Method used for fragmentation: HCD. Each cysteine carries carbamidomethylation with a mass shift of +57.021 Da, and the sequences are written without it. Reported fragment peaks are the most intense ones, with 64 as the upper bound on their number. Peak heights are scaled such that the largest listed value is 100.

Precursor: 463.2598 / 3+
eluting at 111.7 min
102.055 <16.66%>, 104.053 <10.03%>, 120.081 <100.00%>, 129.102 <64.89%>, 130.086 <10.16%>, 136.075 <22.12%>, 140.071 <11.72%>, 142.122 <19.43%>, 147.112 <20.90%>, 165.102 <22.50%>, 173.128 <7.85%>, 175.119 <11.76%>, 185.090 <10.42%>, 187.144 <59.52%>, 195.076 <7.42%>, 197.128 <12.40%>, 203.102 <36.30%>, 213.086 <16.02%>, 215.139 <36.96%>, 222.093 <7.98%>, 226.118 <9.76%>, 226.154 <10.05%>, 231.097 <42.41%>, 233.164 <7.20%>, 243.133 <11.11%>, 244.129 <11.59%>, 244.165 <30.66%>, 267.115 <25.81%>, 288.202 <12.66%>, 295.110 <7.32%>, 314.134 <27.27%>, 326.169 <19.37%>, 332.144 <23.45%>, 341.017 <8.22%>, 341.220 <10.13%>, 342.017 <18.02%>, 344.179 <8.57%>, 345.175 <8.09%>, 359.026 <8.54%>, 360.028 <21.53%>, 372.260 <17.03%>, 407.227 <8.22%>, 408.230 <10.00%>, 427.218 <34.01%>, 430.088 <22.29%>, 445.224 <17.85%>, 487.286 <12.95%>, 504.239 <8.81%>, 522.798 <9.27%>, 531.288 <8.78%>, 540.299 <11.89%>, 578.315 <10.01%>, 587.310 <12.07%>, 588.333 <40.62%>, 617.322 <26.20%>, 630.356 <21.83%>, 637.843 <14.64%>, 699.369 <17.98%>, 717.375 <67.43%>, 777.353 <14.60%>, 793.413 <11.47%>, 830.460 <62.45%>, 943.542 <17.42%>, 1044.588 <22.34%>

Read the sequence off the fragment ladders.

Precursor neutral mass is 1386.758 Da (m/z 463.2598, charge state 3+).

y series from the C-terminal end, starting value H2O + H+ (19.018):
y1 147.112: +128.094 = K
y2 244.165: +97.053 = P
y3 372.260: +128.095 = K
y4 487.286: +115.026 = D
y5 588.333: +101.047 = T
y6 717.375: +129.042 = E
y7 830.460: +113.085 = L/I
y8 943.542: +113.082 = L/I
y9 1044.588: +101.046 = T
Subtract the last y ion from the whole peptide (MH+): 343.18 = a gap, left open

b ladder, starting at 1.007 for a proton, read from the N-terminus:
b2 215.139: +214.132 = a gap that fits L/I + T (order open)
b3 344.179: +129.040 = E
b4 445.224: +101.045 = T

These steps get as far as [214.132 Da]ETLLETDKPK, leaving the gaps open. Mass does not tell L from I, so L stands for either.

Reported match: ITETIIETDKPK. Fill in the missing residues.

IT weighs 214.132, for the gap of 214.132.
Its calculated mass is 1386.761 Da, and the precursor gives 1386.758.

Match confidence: 99%
Interpreted peaks: 147.112 = y(1)+, 244.165 = y(2)+, 372.260 = y(3)+, 487.286 = y(4)+, 588.333 = y(5)+, 717.375 = y(6)+, 830.460 = y(7)+, 943.542 = y(8)+, 1044.588 = y(9)+, 522.798 = y(9)++, 637.843 = y(11)++, 215.139 = b(2)+, 344.179 = b(3)+, 445.224 = b(4)+, 129.102 = y(1)-H2O+, 130.086 = y(1)-NH3+, 226.154 = y(2)-H2O+, 699.369 = y(6)-H2O+, 578.315 = y(10)-H2O++, 197.128 = b(2)-H2O+, 326.169 = b(3)-H2O+, 427.218 = b(4)-H2O+, 540.299 = b(5)-H2O+, 187.144 = a(2)+, 203.102 = internal TE-CO, 213.086 = internal TE-H2O, 231.097 = internal TE, 243.133 = internal IE, 244.129 = internal DK, 314.134 = internal TET-H2O, 332.144 = internal TET, 345.175 = internal TDK, 102.055 = imm. E